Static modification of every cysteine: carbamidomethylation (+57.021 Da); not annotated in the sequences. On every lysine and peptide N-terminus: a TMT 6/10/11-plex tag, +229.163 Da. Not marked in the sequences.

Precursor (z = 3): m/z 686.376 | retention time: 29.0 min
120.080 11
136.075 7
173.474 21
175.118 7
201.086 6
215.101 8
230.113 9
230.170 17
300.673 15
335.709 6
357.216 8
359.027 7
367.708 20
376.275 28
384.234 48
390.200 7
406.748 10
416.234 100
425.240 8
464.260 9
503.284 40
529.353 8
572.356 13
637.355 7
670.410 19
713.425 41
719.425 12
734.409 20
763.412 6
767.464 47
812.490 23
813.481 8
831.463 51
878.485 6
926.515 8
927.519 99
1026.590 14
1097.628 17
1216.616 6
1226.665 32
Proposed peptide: CLPLVDVAEPPNM(ox)K (99%)
Modifications: oxidation on M13; Monoisotopic mass: 2056.1103 Da; Cleavages seen: 11 of 13; Taxon: Chlamydomonas reinhardtii; Precursor neutral mass: 2056.106 Da; Residues whose order the peaks leave open: P3-L4, N12-M13
Assignments: 201.086 int. AE | 230.170 tag ion | 335.709 y4-CH4SO(2+) | 367.708 y4(2+) | 376.275 y1 | 384.234 y5-CH4SO(2+) | 390.200 b1 | 416.234 y5(2+) | 425.240 int. PLVD | 503.284 b2 | 637.355 y3 | 670.410 y4-CH4SO | 713.425 b4 | 734.409 y4 | 767.464 y5-CH4SO | 812.490 b5 | 831.463 y5 | 927.519 b6 | 1026.590 b7 | 1097.628 b8 | 1226.665 b9

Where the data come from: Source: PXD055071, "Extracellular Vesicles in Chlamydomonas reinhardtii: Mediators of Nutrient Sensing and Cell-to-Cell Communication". Species of origin: Chlamydomonas reinhardtii. Proteins were cut into peptides with trypsin. Spectra from Orbitrap Fusion, fragmentation method HCD.